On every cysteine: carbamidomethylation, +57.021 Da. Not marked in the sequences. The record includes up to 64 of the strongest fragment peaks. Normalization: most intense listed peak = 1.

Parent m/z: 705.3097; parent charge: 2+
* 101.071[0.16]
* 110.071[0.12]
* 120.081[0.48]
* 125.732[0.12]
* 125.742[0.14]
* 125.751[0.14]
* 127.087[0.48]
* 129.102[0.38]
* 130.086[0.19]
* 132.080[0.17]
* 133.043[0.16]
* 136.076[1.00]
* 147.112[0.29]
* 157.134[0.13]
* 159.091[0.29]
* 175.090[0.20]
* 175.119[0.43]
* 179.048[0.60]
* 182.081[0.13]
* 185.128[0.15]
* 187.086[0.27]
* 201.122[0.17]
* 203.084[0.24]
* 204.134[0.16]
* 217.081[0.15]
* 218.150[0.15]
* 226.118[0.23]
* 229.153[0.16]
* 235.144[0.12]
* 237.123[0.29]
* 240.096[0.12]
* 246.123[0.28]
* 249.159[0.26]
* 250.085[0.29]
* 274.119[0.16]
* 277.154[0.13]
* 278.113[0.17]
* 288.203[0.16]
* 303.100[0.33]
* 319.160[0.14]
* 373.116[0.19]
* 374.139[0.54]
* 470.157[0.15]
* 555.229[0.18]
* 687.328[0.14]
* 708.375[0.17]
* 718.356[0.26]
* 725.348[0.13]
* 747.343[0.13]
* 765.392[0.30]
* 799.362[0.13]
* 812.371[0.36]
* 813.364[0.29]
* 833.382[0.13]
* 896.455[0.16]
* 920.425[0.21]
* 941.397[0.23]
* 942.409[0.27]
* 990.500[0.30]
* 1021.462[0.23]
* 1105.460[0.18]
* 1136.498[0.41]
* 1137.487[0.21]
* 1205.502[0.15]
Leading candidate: SWDTSDANVVCR - high
PTMs: only the fixed ones | Calculated monoisotopic mass: 1408.6041 Da | Organism: Homo sapiens | Order not fixed by the main ion series: S1-W2, A7-C11
Fragment ions: 133.043 imm C(cam), 159.091 imm W, 175.119 y(1), 246.123 a(2), 274.119 b(2), 718.356 y(6), 833.382 y(7), 920.425 y(8), 1021.462 y(9), 1136.498 y(10)

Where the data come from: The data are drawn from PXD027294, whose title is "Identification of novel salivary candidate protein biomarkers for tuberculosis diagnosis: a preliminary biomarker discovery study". Species sampled: Homo sapiens. The sample: material: saliva. Proteins were subjected to digestion with trypsin. Recorded with HCD fragmentation (instrument: Q Exactive).